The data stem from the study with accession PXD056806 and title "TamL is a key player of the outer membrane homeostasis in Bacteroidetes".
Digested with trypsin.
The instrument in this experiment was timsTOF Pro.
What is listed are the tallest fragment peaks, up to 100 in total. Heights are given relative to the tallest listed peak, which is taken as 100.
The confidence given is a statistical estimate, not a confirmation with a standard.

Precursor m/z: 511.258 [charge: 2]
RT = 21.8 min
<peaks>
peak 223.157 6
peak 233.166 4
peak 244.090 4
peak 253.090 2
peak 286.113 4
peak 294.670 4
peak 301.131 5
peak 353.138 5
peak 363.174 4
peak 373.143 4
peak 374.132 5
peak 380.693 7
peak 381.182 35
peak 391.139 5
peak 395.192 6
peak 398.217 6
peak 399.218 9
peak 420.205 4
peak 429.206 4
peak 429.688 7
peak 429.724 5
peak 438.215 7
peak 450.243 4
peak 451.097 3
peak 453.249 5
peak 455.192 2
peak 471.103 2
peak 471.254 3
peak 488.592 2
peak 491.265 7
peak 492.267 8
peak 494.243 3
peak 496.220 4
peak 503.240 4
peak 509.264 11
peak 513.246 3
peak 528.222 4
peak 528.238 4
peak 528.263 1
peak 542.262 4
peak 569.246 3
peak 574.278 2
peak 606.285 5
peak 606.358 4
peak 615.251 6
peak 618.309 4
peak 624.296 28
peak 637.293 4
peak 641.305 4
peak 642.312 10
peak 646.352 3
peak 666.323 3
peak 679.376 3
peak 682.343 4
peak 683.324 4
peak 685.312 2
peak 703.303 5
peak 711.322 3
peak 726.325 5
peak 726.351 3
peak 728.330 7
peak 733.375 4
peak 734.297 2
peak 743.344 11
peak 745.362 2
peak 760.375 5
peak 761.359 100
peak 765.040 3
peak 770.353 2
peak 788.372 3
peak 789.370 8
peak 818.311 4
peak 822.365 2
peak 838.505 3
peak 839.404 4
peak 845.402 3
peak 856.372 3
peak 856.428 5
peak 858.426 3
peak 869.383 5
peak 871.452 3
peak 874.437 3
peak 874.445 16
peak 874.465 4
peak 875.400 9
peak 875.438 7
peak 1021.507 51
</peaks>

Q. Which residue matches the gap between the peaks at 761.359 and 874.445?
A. Delta = 113.086; match: leucine or isoleucine (L/I) (residue mass 113.084).

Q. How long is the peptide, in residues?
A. It contains 8 residues.

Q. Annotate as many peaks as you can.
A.
- y4, 509.264
- y5 +D, 624.296
- y6 +H, 761.359
- y6++, 381.182
- y7 +L, 874.445
- b3 +FLH, 398.217
- b4 +D, 513.246
- b5 +Q, 641.305
- b6 +F, 788.372
- b7 +S, 875.400
- y4-H2O, 491.265
- y5-H2O, 606.285
- y6-H2O, 743.344
- y7-H2O, 856.428
- b6-H2O, 770.353
- b7-H2O++, 429.206
- b7-NH3++, 429.688
- a2, 233.166
- a6, 760.375
- precursor, 1021.507
- int DQ, 244.090
- int HDQF, 528.222

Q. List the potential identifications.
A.
* FLHDQFSK | 99%

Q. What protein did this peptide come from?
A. Phosphatidylglycerol--prolipoprotein diacylglyceryl transferase (lgt, A0A1M7C0U2), residues 173 to 180.

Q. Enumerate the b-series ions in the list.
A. b3, b4, b5, b6 and b7.

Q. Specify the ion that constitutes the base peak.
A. The m/z 761.359 peak is y6, meaning the last 6 residues (HDQFSK), charge 1+.